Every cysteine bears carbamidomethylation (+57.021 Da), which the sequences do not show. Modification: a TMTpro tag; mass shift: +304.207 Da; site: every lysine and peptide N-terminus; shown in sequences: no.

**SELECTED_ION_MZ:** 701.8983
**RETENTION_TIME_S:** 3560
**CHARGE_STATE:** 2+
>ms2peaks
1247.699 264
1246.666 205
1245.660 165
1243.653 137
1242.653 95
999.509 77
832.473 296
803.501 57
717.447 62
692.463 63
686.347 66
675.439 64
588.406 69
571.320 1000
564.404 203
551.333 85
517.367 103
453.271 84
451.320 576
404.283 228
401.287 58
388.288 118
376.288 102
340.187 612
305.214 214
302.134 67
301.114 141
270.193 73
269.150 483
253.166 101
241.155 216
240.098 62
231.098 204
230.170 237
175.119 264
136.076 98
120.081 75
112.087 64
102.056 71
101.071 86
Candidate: VLAEDIRAPD (0.99)
Mods: only the fixed ones; Error: +2.3 ppm; Share of listed intensity explained: 37%; Specificity: one end was not made by the enzyme
Peak labels:
  102.06 imm E
  112.09 imm R-NH3
  231.10 y2
  302.13 y3
  305.21 cleaved tag
  376.29 a1
  404.28 b1
  517.37 b2
  551.33 b7^2
  571.32 y5
  588.41 b3
  686.35 y6
  717.45 b4
  832.47 b5
  999.51 y9

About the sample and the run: The sample was sourced from Arabidopsis thaliana. The sample: material: seedlings; medium: MS solid medium. Proteins were cut into peptides with trypsin. The fragmentation method was HCD, and the measurements were made on Q Exactive HF.